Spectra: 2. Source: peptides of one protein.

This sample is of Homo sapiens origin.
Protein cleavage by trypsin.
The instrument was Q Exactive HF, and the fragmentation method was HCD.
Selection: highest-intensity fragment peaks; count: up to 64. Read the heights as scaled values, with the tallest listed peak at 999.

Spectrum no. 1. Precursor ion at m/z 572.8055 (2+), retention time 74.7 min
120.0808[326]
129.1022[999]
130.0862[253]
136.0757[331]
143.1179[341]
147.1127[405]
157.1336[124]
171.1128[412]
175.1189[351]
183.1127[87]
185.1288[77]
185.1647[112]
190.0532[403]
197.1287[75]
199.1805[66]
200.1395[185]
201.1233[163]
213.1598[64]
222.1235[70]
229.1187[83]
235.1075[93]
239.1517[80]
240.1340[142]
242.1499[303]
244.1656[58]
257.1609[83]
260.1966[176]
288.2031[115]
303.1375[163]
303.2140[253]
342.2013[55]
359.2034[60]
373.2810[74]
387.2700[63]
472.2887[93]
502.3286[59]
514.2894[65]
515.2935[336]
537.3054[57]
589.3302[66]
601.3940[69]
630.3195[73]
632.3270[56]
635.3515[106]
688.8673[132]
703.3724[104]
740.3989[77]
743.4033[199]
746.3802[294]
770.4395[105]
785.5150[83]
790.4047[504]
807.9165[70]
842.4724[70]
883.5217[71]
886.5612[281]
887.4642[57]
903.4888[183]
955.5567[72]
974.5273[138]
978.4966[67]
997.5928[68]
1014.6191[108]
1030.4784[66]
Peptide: [+42.0106]-M[+15.9949]LVIDPDKR
Reliability: 0.90
Other contenders: none
Identified fragments: 175.1189 -> y(1), 190.0532 -> b(1), 303.1375 -> b(2), 303.2140 -> y(2), 515.2935 -> b(4), 630.3195 -> b(5), 743.4033 -> y(6), 842.4724 -> y(7), 955.5567 -> y(8)

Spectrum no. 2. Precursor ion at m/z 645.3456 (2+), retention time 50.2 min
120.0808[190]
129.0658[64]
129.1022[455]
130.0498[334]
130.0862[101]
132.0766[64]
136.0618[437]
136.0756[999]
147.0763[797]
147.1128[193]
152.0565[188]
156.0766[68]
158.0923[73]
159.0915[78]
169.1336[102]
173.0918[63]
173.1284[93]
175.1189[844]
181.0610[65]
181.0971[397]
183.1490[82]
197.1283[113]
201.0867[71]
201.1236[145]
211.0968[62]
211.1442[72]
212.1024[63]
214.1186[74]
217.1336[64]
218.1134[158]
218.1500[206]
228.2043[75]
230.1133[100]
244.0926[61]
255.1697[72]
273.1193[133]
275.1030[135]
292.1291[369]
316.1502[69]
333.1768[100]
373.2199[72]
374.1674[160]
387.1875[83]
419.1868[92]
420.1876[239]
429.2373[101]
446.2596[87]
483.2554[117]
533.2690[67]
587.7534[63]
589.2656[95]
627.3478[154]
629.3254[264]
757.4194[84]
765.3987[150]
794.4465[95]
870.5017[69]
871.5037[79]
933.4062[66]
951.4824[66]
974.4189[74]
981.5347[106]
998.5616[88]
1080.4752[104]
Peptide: YQQLKPIGSGAQ
Reliability: 0.99
Other contenders: none
Identified fragments: 129.0658 -> y(1)-H2O, 130.0498 -> y(1)-NH3, 136.0756 -> imm(Y), 147.0763 -> y(1), 201.0867 -> y(2)-NH3, 218.1134 -> y(2), 273.1193 -> int. GSGA, 275.1030 -> b(2)-NH3, 292.1291 -> b(2), 419.1868 -> y(5), 420.1876 -> b(3), 483.2554 -> int. PIGSGA, 533.2690 -> b(4), 629.3254 -> y(7), 757.4194 -> y(8), 870.5017 -> y(9), 871.5037 -> b(7), 981.5347 -> y(10)-NH3, 998.5616 -> y(10)

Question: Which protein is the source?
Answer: Mitogen-activated protein kinase 9 (MAPK9, P45984).

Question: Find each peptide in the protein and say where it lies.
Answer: YQQLKPIGSGAQ (26-37), MLVIDPDKR (301-309).

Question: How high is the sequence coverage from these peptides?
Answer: In residues: 21 of 424, or 5%.